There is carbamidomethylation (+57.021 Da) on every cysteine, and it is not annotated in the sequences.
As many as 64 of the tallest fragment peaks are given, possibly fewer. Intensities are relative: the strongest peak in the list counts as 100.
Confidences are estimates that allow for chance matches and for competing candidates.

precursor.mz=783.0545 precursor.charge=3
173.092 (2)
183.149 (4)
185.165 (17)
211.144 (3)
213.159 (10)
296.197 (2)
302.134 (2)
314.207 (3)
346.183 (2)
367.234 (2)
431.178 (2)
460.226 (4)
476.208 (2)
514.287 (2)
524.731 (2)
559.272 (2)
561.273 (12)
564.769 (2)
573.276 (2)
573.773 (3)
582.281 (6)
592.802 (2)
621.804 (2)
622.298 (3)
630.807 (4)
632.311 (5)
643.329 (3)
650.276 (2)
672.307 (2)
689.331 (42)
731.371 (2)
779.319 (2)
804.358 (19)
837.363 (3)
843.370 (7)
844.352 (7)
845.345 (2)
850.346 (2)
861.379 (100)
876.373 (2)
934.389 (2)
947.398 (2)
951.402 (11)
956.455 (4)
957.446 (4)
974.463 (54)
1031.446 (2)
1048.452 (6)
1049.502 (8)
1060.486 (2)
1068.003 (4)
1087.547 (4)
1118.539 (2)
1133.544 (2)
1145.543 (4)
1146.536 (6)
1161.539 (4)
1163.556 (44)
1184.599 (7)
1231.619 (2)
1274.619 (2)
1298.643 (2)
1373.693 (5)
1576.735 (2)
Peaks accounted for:
m/z 173.092: internal TA
m/z 183.149: internal PL-CO
m/z 185.165: a2
m/z 211.144: internal PL
m/z 213.159: b2
m/z 296.197: b3-H2O
m/z 302.134: internal TAE
m/z 314.207: b3
m/z 346.183: y3
m/z 367.234: b4-H2O
m/z 431.178: internal TAEE
m/z 460.226: y4
m/z 514.287: b5
m/z 561.273: y5
m/z 573.276: b10-H2O++
m/z 573.773: b10-NH3++
m/z 582.281: b10++
m/z 592.802: y12++
m/z 621.804: b11-H2O++
m/z 622.298: b11-NH3++
m/z 630.807: b11++
m/z 632.311: y6
m/z 643.329: b6
m/z 672.307: y7-NH3
m/z 689.331: y7
m/z 804.358: y8
m/z 843.370: y9-H2O
m/z 844.352: y9-NH3
m/z 861.379: y9
m/z 956.455: y10-H2O
m/z 957.446: y10-NH3
m/z 974.463: y10
m/z 1068.003: y20++
m/z 1087.547: y11
m/z 1145.543: b10-H2O
m/z 1146.536: b10-NH3
m/z 1163.556: b10
m/z 1184.599: y12
m/z 1298.643: y13
m/z 1373.693: b12
m/z 1576.735: y15
Putative IDs:
- LVTAEEKYDNPLIGDGATNNGR | 0.99
Chemical formula: C99H159N29O37 | Precursor error: -1.5 ppm | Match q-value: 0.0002 | Organism: Segatella baroniae | Precursor neutral mass: 2346.142 Da

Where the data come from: Sample from Segatella baroniae B14. Conditions of this sample: strain: B14; material: cells; medium: M2-B. enzyme=trypsin. The measurements used Q Exactive HF as the mass spectrometer and HCD for fragmentation.